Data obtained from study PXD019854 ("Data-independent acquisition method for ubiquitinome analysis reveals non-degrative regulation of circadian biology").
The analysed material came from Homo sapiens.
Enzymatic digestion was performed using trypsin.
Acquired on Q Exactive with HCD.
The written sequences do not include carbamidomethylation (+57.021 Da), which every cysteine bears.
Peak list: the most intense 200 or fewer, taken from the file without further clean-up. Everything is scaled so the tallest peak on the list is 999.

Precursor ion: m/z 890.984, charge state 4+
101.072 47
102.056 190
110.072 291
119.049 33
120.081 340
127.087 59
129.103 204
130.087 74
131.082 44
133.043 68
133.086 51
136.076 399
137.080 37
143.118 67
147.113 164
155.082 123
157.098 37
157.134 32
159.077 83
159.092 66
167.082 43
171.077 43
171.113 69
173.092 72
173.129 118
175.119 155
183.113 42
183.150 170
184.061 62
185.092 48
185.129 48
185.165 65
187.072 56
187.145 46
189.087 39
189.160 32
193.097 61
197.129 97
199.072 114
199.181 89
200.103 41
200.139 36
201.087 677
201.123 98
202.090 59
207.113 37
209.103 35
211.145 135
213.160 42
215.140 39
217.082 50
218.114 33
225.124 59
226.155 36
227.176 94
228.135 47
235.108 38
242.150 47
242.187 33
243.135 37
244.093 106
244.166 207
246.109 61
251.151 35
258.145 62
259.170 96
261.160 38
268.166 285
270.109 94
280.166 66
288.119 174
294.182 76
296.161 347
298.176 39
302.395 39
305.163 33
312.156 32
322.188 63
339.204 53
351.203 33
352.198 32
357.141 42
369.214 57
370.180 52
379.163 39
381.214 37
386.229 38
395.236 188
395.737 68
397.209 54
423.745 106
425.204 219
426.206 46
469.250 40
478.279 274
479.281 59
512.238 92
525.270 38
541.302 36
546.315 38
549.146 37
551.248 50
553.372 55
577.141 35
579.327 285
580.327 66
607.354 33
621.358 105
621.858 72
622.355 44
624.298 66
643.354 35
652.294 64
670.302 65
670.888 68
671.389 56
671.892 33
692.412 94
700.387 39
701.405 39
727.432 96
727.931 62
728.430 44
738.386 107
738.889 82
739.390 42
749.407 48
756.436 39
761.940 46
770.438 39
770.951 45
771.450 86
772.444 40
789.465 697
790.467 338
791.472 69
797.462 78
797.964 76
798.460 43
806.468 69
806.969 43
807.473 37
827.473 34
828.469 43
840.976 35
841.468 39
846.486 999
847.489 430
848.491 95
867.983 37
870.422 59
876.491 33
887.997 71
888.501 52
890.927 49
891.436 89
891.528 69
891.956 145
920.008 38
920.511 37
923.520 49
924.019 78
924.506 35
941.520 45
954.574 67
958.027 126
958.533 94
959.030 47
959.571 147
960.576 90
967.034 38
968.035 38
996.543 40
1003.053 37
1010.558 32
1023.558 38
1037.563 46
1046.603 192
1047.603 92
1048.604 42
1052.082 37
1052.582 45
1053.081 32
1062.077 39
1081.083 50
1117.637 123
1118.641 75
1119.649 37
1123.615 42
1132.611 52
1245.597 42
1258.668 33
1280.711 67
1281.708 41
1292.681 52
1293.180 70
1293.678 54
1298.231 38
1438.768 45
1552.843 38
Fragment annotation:
- imm(Q), 101.07
- imm(E), 102.06
- imm(H), 110.07
- imm(F), 120.08
- internal GP-28, 127.09
- internal GV-28, 129.10
- internal GT-28, 131.08
- imm(Y), 136.08
- imm(Y) 13C, 137.08
- internal AV-28, 143.12
- internal GP, 155.08
- internal GV, 157.10
- internal LA-28, 157.13
- internal GT, 159.08
- internal PS-18, 167.08
- internal AV, 171.11
- internal TA, 173.09
- internal SL-28, 173.13
- y1, 175.12
- internal SL-18, 183.11
- internal PL-28, 183.15
- internal PS, 185.09
- internal LA, 185.13
- internal VL-28, 185.17
- internal LT-28, 187.15
- internal ES-28, 189.09
- a2, 197.13
- internal ES-18, 199.07
- internal AE, 201.09
- internal SL, 201.12
- internal AE 13C, 202.09
- b2-18, 207.11
- internal PL, 211.15
- internal VL, 213.16
- internal LT, 215.14
- internal ES, 217.08
- b2, 225.12
- internal AY, 235.11
- internal AAV, 242.15
- internal SGT, 246.11
- internal LH, 251.15
- internal SIG, 258.15
- a3, 268.17
- internal AES-18, 270.11
- internal PSL-18, 280.17
- internal AES, 288.12
- b3, 296.16
- internal PSL, 298.18
- y2-17, 305.16
- y2, 322.19
- internal LHT, 352.20
- internal GPLT, 369.21
- y7-18^2+, 386.23
- y7^2+, 395.24
- y7^2+ 13C, 395.74
- a4, 397.21
- y8^2+, 423.75
- b4, 425.20
- b4 13C, 426.21
- y4, 478.28
- y4 13C, 479.28
- b5, 512.24
- internal PSLTAA, 541.30
- b6-18, 551.25
- y5, 579.33
- y5 13C, 580.33
- b7-18, 652.29
- b7, 670.30
- y6, 692.41
- y7-18, 771.45
- y7, 789.47
- y7 13C, 790.47
- y7 13C2, 791.47
- y8-18, 828.47
- y8, 846.49
- y8 13C, 847.49
- y8 13C2, 848.49
- y9, 959.57
- y9 13C, 960.58
- b20-18^2+, 996.54
- y10, 1046.60
- y10 13C, 1047.60
- y10 13C2, 1048.60
- b21^2+, 1062.08
- y11, 1117.64
- y11 13C, 1118.64
- y11 13C2, 1119.65
- b23-17^2+, 1132.61
- y12, 1280.71
- y12 13C, 1281.71
- b26-18^2+, 1292.68
- b26-18^2+ 13C, 1293.18
- b26-18^2+ 13C2, 1293.68
- y14, 1438.77
Possible sequences:
* (-17.03)-QLAESGTPSLTAAVLHTIHVLSAYASIGPLTGVFR 99%
Mods: cyclisation to pyroglutamate on the N-terminus | Elemental formula: C162H258N42O48 | Matched intensity: 66% | Bonds covered: 17 of 34